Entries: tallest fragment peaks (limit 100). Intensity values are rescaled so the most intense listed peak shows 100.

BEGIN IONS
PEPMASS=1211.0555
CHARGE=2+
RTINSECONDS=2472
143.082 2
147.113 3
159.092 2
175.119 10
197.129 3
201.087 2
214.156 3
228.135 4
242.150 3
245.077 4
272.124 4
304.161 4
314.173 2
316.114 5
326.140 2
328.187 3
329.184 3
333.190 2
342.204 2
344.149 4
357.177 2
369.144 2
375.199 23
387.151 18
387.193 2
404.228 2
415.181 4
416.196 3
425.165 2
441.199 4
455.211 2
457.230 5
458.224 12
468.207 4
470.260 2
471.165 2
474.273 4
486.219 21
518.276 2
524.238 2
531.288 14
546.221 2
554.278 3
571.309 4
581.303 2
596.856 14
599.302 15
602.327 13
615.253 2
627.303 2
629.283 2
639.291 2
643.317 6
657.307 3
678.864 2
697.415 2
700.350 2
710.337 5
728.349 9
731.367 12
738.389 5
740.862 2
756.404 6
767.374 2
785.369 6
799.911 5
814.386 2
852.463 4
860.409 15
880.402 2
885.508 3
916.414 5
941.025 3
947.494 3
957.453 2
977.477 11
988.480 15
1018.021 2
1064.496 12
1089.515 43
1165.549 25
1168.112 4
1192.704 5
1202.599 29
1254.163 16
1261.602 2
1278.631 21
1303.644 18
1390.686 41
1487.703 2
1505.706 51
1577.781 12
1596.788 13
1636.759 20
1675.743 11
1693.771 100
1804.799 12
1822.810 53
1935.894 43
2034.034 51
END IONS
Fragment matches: y16 1693.77, y17 1822.81, y14 1505.71, y18 1935.89, y10 1089.52, y13 1390.69, y11 1202.60, y3 375.20, b5 486.22, y15 1636.76, b4 387.15, y12 1303.64, y8 860.41, b6 599.30, y5 531.29, y6 602.33, y7 731.37, y17-H2O 1804.80, a5 458.22, y1 175.12, b7 728.35, y12-H2O++ 643.32, b8 785.37, b9 916.41, b7-H2O 710.34, internal EDVL 457.23, internal AED 316.11, b3 272.12, internal AEDV 415.18, a6 571.31, internal ED 245.08, b5-H2O 468.21, internal AGV 228.14, y2 304.16, internal DVL 328.19, b2 143.08, internal AE 201.09, a7 700.35, b4-H2O 369.14, y14-H2O 1487.70, internal VLE 342.20, internal EAGV 357.18
Peptide: AAEDVLEGMDSTLTQEEAGVAER
ID confidence: confident
Mods: none
Chemical formula: C98H161N27O42S
Calculated monoisotopic mass: 2420.1013 Da
Observed mass: 2420.096 Da
Order not fixed by the main ion series: T14-Q15, G19-V20

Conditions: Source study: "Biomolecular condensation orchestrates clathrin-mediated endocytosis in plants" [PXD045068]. Taxonomy: Arabidopsis thaliana. Conditions of this sample: strain: PSB-D; material: cell suspension culture. The digesting enzyme was trypsin. Instrument used: Q Exactive.